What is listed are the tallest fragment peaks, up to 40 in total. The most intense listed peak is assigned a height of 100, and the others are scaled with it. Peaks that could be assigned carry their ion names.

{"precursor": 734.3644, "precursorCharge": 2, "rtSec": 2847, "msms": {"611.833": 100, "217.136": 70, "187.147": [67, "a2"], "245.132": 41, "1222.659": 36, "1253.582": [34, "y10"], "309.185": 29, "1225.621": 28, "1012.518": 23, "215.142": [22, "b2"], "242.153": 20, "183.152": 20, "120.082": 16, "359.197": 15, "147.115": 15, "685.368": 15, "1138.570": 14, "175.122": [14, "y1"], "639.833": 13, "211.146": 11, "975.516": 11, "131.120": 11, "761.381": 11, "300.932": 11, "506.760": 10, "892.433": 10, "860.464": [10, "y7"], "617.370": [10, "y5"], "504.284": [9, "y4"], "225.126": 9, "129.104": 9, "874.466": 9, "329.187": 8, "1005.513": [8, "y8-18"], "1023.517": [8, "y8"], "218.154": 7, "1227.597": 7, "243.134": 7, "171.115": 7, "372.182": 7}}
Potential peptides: {"TIDDYNEILTDR": "99%"}
Molecular formula: C62H98N16O25
Theoretical neutral mass: 1466.6889 Da
Backbone bonds with an ion: 6 of 11
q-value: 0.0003
Observed mass: 1466.714 Da
Order not fixed by the main ion series: T1-I2, N6-E7, L9-D11

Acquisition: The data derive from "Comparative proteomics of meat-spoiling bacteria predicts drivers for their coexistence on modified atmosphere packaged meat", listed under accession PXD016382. The sample: material: bacterial cells; medium: meat simulation medium; time: exponential growth phase. Digest: trypsin. The fragmentation method was HCD, and the measurements were made on Q Exactive HF-X.